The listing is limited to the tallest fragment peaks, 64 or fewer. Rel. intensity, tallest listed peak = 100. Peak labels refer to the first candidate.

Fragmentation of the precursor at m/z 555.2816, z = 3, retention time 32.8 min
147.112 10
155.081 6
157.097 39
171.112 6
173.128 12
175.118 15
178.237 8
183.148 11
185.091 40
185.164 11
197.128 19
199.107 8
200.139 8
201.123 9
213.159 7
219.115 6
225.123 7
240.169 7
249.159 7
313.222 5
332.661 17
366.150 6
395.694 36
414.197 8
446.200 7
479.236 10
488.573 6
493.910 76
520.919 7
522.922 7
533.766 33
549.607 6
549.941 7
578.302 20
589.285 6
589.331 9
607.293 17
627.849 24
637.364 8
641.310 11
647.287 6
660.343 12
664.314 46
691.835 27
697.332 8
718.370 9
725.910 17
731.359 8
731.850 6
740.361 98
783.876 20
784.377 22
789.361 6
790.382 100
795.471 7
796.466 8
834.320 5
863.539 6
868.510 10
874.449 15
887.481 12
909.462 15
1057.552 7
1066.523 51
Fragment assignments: y7 = 790.38, b6 = 664.31, y7++ = 395.69, y5 = 578.30, b6++ = 332.66, b5 = 607.29, b8 = 874.45, y1 = 175.12, b4 = 479.24, parent-NH3+++ M+1 = 549.94, b5-H2O = 589.29, parent-NH3+++ = 549.61, b3 = 366.15, b6-NH3 = 647.29
Call: HNNLQGPIPDNAAFR
Estimated probability: 99%
Modifications: none
Molecular formula: C72H110N24O22
Mass error: +0.2 ppm
Matched intensity: 28%
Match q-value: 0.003
Termini: one end was not made by the enzyme

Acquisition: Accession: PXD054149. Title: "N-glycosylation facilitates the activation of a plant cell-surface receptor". Organism of origin: Arabidopsis thaliana. The sample: material: seedlings, MIK2-HA gel band; genotype: 35S::MIK2-HA overexpression; time: 2 weeks; medium: 1/2 MS plates; extract: anti-HA immunoprecipitation, in-gel trypsin digest. Enzymatic digestion was performed using trypsin. Fragmentation was carried out by HCD, with Orbitrap Fusion Lumos as the instrument.